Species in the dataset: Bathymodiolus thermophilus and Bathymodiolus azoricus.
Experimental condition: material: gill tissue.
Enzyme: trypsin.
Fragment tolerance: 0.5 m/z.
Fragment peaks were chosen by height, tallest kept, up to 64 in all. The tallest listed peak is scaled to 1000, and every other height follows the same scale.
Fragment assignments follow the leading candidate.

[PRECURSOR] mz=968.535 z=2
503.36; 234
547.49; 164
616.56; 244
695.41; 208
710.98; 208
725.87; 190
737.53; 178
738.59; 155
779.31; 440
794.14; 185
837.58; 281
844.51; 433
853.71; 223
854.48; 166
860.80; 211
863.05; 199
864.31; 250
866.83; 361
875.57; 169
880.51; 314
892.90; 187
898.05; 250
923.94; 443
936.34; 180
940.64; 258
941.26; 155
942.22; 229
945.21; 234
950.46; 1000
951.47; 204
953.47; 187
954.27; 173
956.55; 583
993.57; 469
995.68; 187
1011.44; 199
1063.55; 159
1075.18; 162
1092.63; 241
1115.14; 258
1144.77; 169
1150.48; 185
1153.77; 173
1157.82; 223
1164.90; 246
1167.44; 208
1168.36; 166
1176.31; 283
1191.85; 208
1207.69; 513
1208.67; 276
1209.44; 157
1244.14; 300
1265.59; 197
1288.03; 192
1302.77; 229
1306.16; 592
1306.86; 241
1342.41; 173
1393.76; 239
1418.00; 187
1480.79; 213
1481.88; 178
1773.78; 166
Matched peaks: y4+ at 503.36; y6+ +YL at 779.31; y7+ +T at 880.51; y8+ +I at 993.57; y9+ +V at 1092.63; y10+ +D at 1207.69; y11+ +V at 1306.86; y12+ +S at 1393.76; y13+ +S at 1480.79; b8+ at 844.51; b11+ +VIT at 1157.82; b12-H2O+ at 1302.77; y10+ isotope at 1208.67; y13+ isotope at 1481.88
Best match: ITIQSSVDVITYLLNEK 0.70; alternatively LTIQSSVDVITYLLNEK 0.30
The I/L forms fit the peaks equally well.
Precursor neutral mass: 1935.055 Da